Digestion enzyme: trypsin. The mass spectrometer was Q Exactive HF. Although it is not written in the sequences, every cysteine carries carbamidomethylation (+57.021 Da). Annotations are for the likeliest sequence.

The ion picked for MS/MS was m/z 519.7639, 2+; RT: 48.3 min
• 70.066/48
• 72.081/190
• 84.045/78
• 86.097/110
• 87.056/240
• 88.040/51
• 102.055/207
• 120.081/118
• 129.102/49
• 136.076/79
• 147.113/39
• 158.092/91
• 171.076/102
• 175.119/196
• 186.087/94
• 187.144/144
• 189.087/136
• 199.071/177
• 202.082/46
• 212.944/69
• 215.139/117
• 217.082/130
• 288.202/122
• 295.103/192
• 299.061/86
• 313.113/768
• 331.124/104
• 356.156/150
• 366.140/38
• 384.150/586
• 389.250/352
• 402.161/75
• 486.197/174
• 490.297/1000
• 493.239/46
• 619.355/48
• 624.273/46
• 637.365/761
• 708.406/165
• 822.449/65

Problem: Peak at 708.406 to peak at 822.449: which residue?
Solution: gap=114.043; residue=asparagine (N); residue mass=114.043

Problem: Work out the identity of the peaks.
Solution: 175.119 y1+ | 288.202 y2+ | 389.250 y3+ | 490.297 y4+ | 637.365 y5+ | 708.406 y6+ | 822.449 y7+ | 217.082 b2+ | 331.124 b3+ | 402.161 b4+ | 158.092 y1-NH3+ | 619.355 y5-H2O+ | 199.071 b2-H2O+ | 313.113 b3-H2O+ | 384.150 b4-H2O+ | 102.055 a1+ | 189.087 a2+ | 186.087 int. NA | 187.144 int. TL-CO | 202.082 int. SN | 215.139 int. TL | 84.045 immonium E-H2O | 86.097 immonium L/I | 87.056 immonium N | 120.081 immonium F

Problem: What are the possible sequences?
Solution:
1. ESNAFTTLR, 99%

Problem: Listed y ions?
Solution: y1, y2, y3, y4, y5, y6 and y7.

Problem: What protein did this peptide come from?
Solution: Large subunit ribosomal protein L13e (CNAG_06095, J9W2G5), residues 171 to 179.

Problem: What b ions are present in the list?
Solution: b2, b3 and b4.